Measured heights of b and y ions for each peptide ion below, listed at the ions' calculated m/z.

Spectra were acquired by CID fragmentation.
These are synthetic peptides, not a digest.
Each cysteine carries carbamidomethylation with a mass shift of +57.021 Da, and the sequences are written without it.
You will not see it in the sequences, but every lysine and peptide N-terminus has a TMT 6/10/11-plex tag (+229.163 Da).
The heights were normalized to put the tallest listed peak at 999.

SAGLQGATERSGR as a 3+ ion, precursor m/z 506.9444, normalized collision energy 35
175.119 100 = y1,
232.140 60 = y2,
238.140 569 = y4^2,
302.662 80 = y5^2,
317.202 110 = b1,
319.172 290 = y3,
353.186 70 = y6^2,
388.239 160 = b2,
417.215 180 = y8^2,
445.261 999 = b3,
475.274 120 = y4,
481.244 110 = y9^2,
537.786 50 = y10^2,
558.345 969 = b4,
566.297 220 = y11^2,
600.830 260 = b10^2,
601.815 250 = y12^2,
604.316 40 = y5,
644.346 70 = b11^2,
672.857 509 = b12^2,
686.403 290 = b5,
705.364 70 = y6,
743.425 220 = b6,
776.401 20 = y7,
814.462 100 = b7,
833.422 80 = y8,
915.510 30 = b8,
961.481 10 = y9,
1044.552 130 = b9

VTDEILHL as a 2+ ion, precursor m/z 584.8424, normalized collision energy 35
269.161 250 = y2,
329.239 10 = b1,
382.245 60 = y3,
495.329 30 = y4,
519.295 919 = b7^2,
545.313 160 = b3,
624.372 80 = y5,
674.356 140 = b4,
787.440 330 = b5,
840.446 10 = y7,
900.524 999 = b6

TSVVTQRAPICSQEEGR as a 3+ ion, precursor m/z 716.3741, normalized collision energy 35
232.140 170 = y2,
331.218 60 = b1,
361.183 150 = y3,
418.250 80 = b2,
489.719 50 = y8^2,
490.226 40 = y4,
501.301 420 = b7^2,
517.318 230 = b3,
536.819 120 = b8^2,
538.245 50 = y9^2,
573.764 30 = y10^2,
585.346 60 = b9^2,
616.387 340 = b4,
618.284 40 = y5,
641.888 220 = b10^2,
651.815 50 = y11^2,
705.316 90 = y6,
717.434 30 = b5,
721.903 100 = b11^2,
765.419 50 = b12^2,
766.368 110 = y13^2,
815.902 180 = y14^2,
829.448 260 = b13^2,
845.493 70 = b6,
865.347 260 = y7,
893.970 789 = b14^2,
908.952 170 = y16^2,
958.491 999 = b15^2,
978.431 120 = y8,
987.002 190 = b16^2,
1001.594 30 = b7,
1072.631 30 = b8,
1075.484 380 = y9,
1146.521 200 = y10,
1282.768 20 = b10

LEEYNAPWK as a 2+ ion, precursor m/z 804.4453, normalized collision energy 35
343.254 160 = b1,
365.726 110 = y4^2,
376.276 380 = y1,
472.297 320 = b2,
504.279 40 = y6^2,
562.355 100 = y2,
601.339 370 = b3,
633.322 60 = y8^2,
659.408 999 = y3,
730.445 250 = y4,
764.403 270 = b4,
844.488 170 = y5,
878.446 370 = b5,
949.483 729 = b6,
1007.551 320 = y6,
1046.536 60 = b7,
1136.594 220 = y7,
1232.615 170 = b8,
1265.636 230 = y8

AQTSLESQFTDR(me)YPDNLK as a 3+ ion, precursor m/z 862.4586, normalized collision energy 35
301.207 50 = b1,
376.276 110 = y1,
429.266 60 = b2,
489.360 50 = y2,
530.314 40 = b3,
574.835 450 = y7^2,
603.403 470 = y3,
617.346 50 = b4,
632.348 20 = y8^2,
682.872 20 = y9^2,
718.430 20 = y4,
730.430 110 = b5,
756.406 30 = y10^2,
804.415 40 = b12^2,
815.482 220 = y5,
820.436 50 = y11^2,
885.947 40 = b13^2,
928.473 60 = y13^2,
946.504 30 = b7,
978.546 90 = y6,
985.015 60 = y14^2,
991.987 999 = b15^2,
1028.531 80 = y15^2,
1049.008 80 = b16^2,
1074.563 40 = b8,
1079.055 130 = y16^2,
1105.550 80 = b17^2,
1143.084 50 = y17^2,
1148.662 30 = y7,
1221.631 30 = b9,
1322.679 10 = b10,
1437.706 220 = b11